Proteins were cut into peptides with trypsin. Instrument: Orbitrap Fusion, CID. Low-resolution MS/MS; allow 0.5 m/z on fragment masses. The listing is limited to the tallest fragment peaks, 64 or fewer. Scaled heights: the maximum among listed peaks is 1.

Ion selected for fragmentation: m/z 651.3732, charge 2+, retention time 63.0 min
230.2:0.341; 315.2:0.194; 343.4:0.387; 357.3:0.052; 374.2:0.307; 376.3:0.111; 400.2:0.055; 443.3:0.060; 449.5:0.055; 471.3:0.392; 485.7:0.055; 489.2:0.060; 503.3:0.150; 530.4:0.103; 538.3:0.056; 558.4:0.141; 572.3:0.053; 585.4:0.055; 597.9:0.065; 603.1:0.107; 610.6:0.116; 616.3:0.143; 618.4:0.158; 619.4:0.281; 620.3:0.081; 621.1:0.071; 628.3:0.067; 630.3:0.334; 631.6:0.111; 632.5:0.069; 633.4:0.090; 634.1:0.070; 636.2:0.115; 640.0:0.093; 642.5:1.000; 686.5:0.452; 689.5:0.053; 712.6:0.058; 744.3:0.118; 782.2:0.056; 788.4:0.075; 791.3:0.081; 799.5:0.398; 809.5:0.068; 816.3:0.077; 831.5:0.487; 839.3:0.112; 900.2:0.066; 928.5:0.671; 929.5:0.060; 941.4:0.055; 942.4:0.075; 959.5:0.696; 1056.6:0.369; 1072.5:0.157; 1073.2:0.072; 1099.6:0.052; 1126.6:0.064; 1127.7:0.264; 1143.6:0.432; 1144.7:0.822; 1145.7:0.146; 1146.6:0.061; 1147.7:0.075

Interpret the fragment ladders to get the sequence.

The precursor, m/z 651.3732 with charge state 2+, has neutral mass 1300.732 Da.

y ladder as read from the C-terminus, with water plus a proton (19.018) as the base:
y? 374.2: +355.2 = an open gap
y? 503.3: +129.1 = E
y? 616.3: +113.0 = L/I
y? 744.3: +128.0 = Q
y? 831.5: +87.2 = S
y? 959.5: +128.0 = Q
Spacing between the final y ion and MH+: 342.2 = L/I with the terminal +229.16

The b series goes from the N-terminus, and its starting value is a proton (1.007):
b1 343.4: +342.4 = L/I with the terminal +229.16
b2 471.3: +127.9 = Q
b3 558.4: +87.1 = S
b4 686.5: +128.1 = Q
b5 799.5: +113.0 = L/I
b6 928.5: +129.0 = E
b7 1056.6: +128.1 = Q
b8 1127.7: +71.1 = A
Whole peptide (MH+, less water) minus the last b ion: 156.0 = R

[TMT6plex]-LQSQLEQAR, calculated mass 1300.730 Da, is the peptide that was matched. The masses do not tell L from I, so that choice is not read from the ladders.

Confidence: almost certain
Peak annotations: 315.2 (a1), 343.4 (b1), 357.3 (y3-NH3), 374.2 (y3), 443.3 (a2), 471.3 (b2), 503.3 (y4), 530.4 (a3), 558.4 (b3), 616.3 (y5), 642.5 (precursor-H2O^2), 686.5 (b4), 744.3 (y6), 799.5 (b5), 831.5 (y7), 928.5 (b6), 929.5 (b6 isotope), 942.4 (y8-NH3), 959.5 (y8), 1056.6 (b7), 1127.7 (b8)